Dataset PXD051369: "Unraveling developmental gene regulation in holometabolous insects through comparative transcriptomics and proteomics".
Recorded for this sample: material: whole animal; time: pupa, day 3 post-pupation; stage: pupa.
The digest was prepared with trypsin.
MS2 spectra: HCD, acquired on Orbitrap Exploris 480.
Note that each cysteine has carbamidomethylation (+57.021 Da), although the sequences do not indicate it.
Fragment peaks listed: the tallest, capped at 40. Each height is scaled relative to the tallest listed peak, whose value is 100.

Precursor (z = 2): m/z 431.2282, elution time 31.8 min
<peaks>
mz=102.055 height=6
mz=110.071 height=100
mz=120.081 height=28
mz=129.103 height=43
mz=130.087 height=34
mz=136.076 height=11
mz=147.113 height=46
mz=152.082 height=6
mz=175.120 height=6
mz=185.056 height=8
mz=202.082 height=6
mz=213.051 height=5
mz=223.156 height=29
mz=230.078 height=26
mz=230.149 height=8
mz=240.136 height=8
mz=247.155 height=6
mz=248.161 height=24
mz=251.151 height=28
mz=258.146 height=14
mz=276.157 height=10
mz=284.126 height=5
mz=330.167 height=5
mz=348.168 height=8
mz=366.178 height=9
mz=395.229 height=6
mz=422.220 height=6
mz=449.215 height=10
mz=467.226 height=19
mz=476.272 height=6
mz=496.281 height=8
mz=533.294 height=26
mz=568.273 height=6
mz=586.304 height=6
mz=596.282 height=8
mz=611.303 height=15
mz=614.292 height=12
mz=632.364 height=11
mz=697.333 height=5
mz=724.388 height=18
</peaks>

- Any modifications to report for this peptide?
  No, there is none to report.

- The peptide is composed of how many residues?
  Peptide length = 7 residues.

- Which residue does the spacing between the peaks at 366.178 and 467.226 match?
  With a residue mass of 101.048, threonine (T) matches the gap of 101.048.

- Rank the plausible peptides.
  1. HLDTFTK [99%]

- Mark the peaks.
  110.071: imm. H, 120.081: imm. F, 129.103: y1-H2O+, 130.087: y1-NH3+, 147.113: y1+, 223.156: a2+, 230.149: y2-H2O+, 248.161: y2+, 251.151: b2+, 330.167: int. LDT, 348.168: b3-H2O+, 366.178: b3+, 395.229: y3+, 422.220: prec-H2O++, 449.215: b4-H2O+, 467.226: b4+, 496.281: y4+, 586.304: a5+, 596.282: b5-H2O+, 611.303: y5+, 614.292: b5+, 697.333: b6-H2O+, 724.388: y6+

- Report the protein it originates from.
  Dihydrolipoyllysine-residue succinyltransferase component of 2-oxoglutarate dehydrogenase complex, mitochondrial (A0A8R2R8L7), residues 280 to 286.